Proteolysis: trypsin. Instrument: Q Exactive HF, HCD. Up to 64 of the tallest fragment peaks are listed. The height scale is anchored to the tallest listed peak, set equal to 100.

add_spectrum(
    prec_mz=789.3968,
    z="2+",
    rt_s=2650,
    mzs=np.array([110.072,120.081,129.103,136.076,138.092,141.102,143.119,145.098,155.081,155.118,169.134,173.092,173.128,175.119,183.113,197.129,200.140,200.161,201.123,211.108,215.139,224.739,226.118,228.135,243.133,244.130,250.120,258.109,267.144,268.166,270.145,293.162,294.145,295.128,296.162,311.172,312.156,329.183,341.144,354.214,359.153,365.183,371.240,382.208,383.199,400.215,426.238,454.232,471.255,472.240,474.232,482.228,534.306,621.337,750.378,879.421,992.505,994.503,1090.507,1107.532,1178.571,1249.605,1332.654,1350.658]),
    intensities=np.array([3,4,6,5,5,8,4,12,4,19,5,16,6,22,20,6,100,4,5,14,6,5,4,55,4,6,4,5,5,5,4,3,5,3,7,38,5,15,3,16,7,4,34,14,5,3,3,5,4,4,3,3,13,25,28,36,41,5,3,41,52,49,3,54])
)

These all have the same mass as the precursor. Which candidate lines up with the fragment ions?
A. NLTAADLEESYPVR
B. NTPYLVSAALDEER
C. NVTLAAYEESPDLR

Best fit: A
Matched b and y ions stand at 15 for A, 1 for B and 1 for C.

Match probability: 99%
Matched peaks: 175.12 y1+ | 371.24 y3+ | 534.31 y4+ | 621.34 y5+ | 750.38 y6+ | 879.42 y7+ | 992.51 y8+ | 1107.53 y9+ | 1178.57 y10+ | 1249.61 y11+ | 1350.66 y12+ | 228.14 b2+ | 329.18 b3+ | 400.22 b4+ | 471.26 b5+ | 354.21 y3-NH3+ | 1090.51 y9-NH3+ | 1332.65 y12-H2O+ | 211.11 b2-NH3+ | 311.17 b3-H2O+ | 312.16 b3-NH3+ | 382.21 b4-H2O+ | 454.23 b5-NH3+ | 200.14 a2+ | 145.10 internal TA-CO | 155.08 internal TA-H2O | 169.13 internal PV-CO | 173.09 internal TA | 197.13 internal PV | 215.14 internal LT | 226.12 internal TAA-H2O | 243.13 internal LE | 244.13 internal TAA | 258.11 internal AAD | 136.08 imm(Y)